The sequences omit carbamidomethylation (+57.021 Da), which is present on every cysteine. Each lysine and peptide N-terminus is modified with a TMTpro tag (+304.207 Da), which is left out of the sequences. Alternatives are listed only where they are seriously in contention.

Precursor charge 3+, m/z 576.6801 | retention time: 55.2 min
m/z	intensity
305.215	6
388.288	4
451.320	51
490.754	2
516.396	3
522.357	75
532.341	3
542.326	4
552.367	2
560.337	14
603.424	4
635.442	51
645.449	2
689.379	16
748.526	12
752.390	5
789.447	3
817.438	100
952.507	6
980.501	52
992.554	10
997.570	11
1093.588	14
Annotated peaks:
cleaved tag	305.215
y1	451.320
y2	522.357
a3	532.341
b3-H2O	542.326
b3	560.337
y3	635.442
b4	689.379
y4	748.526
a5	789.447
b5	817.438
a6	952.507
b6	980.501
b7	1093.588
Sequences that fit:
* PGTEQYLLAK | 0.99
Formula: C67[13C]14H132N14[15N]4O22
Calculated mass: 1727.0115 Da
Mass error: +4.0 ppm
Protein match: Sorting nexin-9 (SNX9, Q9Y5X1)
Protein's organism: Homo sapiens
Neutral mass: 1727.018 Da

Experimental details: Organism of origin: Homo sapiens. Peptides were produced with trypsin as the protease. MS instrument: Q Exactive.